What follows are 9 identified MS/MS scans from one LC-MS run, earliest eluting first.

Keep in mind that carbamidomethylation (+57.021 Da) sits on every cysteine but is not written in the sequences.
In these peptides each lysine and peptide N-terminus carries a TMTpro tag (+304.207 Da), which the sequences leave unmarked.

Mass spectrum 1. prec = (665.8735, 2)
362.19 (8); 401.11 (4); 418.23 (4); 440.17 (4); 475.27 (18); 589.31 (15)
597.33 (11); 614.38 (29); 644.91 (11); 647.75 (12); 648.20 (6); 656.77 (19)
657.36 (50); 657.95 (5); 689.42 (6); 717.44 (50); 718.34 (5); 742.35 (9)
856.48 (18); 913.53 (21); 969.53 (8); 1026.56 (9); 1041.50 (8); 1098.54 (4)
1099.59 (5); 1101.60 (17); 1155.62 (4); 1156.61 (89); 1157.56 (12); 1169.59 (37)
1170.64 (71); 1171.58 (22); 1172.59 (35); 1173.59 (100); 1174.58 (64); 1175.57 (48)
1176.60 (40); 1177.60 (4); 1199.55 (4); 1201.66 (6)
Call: GINQPVQDR
Confidence in the match: very high, 99%
Observed mass: 1329.732 Da
Annotated peaks:
ion	m/z
b8	1156.61
b4	717.44
y5	614.38
b6	913.53
p-H2O++	656.77
y7	856.48
b2	475.27
b3	589.31
b8 isotope	1157.56
y5-NH3	597.33
y6	742.35
b1	362.19
y8	969.53
b7	1041.50
a4	689.42
b4 isotope	718.34
y3-NH3	401.11
y3	418.23

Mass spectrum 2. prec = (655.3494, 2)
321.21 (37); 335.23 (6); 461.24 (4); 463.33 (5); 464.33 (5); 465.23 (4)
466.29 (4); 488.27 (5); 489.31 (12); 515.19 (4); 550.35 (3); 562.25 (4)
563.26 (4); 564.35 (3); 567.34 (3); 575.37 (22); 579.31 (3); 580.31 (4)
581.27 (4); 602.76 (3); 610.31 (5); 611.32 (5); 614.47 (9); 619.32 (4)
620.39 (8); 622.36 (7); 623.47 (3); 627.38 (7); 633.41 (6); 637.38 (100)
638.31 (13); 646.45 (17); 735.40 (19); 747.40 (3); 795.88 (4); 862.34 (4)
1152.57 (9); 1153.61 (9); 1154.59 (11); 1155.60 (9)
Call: EEGDTVTVR
Confidence in the match: high, 90%
Observed mass: 1308.684 Da
Annotated peaks:
ion	m/z
y5	575.37
b4	735.40
p-H2O++	646.45
b3	620.39
y7	747.40

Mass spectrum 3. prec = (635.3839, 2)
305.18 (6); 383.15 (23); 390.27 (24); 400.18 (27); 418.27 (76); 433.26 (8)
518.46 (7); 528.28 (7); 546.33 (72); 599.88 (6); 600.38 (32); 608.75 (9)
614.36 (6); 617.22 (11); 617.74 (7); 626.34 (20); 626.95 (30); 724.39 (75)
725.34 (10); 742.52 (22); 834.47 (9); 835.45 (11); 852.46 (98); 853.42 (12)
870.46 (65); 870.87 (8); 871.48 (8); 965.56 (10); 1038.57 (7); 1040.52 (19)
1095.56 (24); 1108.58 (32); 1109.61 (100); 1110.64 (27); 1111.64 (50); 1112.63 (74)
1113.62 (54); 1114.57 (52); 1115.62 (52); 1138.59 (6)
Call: IQPVQPQR
Confidence in the match: very high, 99%
Observed mass: 1268.753 Da
Annotated peaks:
ion	m/z
y7	852.46
b1	418.27
y6	724.39
b2	546.33
b5	870.46
y3	400.18
a1	390.27
b7	1095.56
y3-NH3	383.15
b4	742.52
y7 isotope	853.42
y7-NH3	835.45
y6 isotope	725.34
y7-H2O	834.47
a2	518.46

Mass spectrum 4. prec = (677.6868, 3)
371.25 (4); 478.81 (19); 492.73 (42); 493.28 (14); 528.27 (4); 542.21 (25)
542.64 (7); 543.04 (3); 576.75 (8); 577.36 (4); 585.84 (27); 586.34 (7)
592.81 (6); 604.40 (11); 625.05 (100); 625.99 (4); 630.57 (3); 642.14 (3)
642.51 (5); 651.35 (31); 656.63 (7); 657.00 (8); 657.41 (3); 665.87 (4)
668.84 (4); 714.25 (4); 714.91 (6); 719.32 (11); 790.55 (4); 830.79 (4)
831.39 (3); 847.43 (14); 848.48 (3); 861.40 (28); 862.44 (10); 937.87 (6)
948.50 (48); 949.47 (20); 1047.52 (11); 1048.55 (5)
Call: ALDDAGHVSPYTEPVR
Confidence in the match: very high, 99%
Observed mass: 2030.039 Da
Annotated peaks:
ion	m/z
y8	948.50
b7++	492.73
y7	861.40
b9++	585.84
b8++	542.21
y8 isotope	949.47
b6	847.43
b4	719.32
y9	1047.52
b3	604.40
y7 isotope	862.44
y12++	657.00
b9-H2O++	576.75
y10++	592.81
y9 isotope	1048.55
y13++	714.25
b5	790.55
y3	371.25
b13++	830.79
b6 isotope	848.48

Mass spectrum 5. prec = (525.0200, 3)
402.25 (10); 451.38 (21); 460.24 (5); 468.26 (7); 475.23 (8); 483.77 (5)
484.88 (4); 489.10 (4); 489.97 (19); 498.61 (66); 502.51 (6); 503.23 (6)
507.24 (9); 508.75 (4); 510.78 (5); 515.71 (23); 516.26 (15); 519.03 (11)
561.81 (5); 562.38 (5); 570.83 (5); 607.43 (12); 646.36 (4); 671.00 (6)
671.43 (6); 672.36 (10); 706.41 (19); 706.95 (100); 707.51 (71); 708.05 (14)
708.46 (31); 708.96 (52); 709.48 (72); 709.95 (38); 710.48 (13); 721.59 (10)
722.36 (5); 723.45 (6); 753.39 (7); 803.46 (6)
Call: LRPVPVGVK
Confidence in the match: high, 90%
Observed mass: 1572.038 Da
Annotated peaks:
ion	m/z
y1	451.38
y4	706.41
y3	607.43
p-H2O+++	519.03
y5++	402.25
y5	803.46
b3	671.43

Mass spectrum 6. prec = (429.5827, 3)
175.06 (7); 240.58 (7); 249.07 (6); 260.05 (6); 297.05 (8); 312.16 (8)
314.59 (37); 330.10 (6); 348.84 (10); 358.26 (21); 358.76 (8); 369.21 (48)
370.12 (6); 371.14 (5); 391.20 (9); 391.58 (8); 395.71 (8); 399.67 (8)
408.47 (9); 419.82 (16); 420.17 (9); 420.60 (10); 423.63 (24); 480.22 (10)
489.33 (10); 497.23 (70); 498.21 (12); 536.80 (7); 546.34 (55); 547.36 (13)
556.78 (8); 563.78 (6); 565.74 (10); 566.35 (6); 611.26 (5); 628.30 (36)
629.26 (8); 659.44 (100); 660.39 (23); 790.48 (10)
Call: LAGLMQGHR
Confidence in the match: very high, 99%
Observed mass: 1285.726 Da
Annotated peaks:
ion	m/z
b4	659.44
y4	497.23
b3	546.34
y3	369.21
y5++	314.59
y5	628.30
p-H2O+++	423.63
b4 isotope	660.39
b3 isotope	547.36
y4 isotope	498.21
y4-NH3	480.22
b2	489.33
b5	790.48
y2	312.16
y7++	399.67
b8++	556.78
y5 isotope	629.26
b5++	395.71
y1	175.06
y4++	249.07
y3 isotope	370.12
y5-NH3	611.26

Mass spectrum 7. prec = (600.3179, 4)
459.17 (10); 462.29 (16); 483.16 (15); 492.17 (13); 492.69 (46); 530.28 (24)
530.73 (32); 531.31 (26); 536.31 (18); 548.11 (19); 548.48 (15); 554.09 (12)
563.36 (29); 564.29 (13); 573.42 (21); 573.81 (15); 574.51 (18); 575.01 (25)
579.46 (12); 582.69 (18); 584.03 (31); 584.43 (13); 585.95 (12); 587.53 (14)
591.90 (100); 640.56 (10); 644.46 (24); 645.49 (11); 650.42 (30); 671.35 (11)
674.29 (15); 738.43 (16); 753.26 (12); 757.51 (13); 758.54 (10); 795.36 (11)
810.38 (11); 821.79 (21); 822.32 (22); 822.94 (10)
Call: LLILHADHEQNCSTSTVR
Confidence in the match: very high, 99%
Observed mass: 2397.242 Da
Annotated peaks:
ion	m/z
b10+++	492.69
b11+++	530.73
b12+++	584.03
y6	650.42
y5	563.36
b2	531.31
b3	644.46
y4	462.29
y5 isotope	564.29
b4	757.51
b3 isotope	645.49
y7	810.38

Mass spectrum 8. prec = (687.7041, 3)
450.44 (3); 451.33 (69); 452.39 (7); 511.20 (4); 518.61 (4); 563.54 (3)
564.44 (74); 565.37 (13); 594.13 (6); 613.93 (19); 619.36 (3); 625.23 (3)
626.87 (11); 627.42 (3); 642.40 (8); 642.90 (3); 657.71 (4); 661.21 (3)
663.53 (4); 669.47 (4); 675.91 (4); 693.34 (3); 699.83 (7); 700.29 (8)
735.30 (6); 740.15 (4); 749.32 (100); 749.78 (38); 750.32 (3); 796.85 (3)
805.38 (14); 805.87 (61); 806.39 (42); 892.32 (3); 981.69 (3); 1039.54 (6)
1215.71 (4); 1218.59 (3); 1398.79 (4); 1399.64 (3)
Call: NVTDASFDEDVLK
Confidence in the match: very high, 99%
Observed mass: 2060.090 Da
Annotated peaks:
ion	m/z
b11++	749.32
y2	564.44
y1	451.33
b12++	805.87
b5	805.38
y2 isotope	565.37
b9++	642.40
y1 isotope	452.39
b10++	699.83
b7	1039.54
b10	1398.79
y3	663.53
b10 isotope	1399.64
b3	619.36
b6	892.32

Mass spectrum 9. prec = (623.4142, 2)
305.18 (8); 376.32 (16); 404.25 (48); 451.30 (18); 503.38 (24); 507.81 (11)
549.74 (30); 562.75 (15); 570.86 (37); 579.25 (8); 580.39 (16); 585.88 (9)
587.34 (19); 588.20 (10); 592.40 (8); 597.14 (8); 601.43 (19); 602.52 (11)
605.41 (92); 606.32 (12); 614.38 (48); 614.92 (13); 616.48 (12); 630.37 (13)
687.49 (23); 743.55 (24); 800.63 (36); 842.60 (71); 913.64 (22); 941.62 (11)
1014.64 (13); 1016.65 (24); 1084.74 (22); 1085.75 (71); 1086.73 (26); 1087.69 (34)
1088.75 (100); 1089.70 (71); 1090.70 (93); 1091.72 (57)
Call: VVLALLTGR
Confidence in the match: very high, 99%
Observed mass: 1244.814 Da
Annotated peaks:
ion	m/z
y8	842.60
p-H2O++	614.38
b1	404.25
b5	800.63
y7	743.55
b2	503.38
b4	687.49
b6	913.64
a1	376.32
y6	630.37
b7	1014.64
b3	616.48

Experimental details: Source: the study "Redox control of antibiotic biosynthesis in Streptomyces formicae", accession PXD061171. This sample is of Streptomyces formicae origin. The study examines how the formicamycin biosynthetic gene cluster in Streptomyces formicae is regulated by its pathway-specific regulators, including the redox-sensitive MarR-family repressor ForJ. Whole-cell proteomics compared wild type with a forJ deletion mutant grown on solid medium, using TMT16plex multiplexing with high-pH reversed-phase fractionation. Digested with trypsin. MS instrument: Orbitrap Eclipse | fragmentation: CID. Fragments were measured at unit resolution, so match them within 0.5 m/z.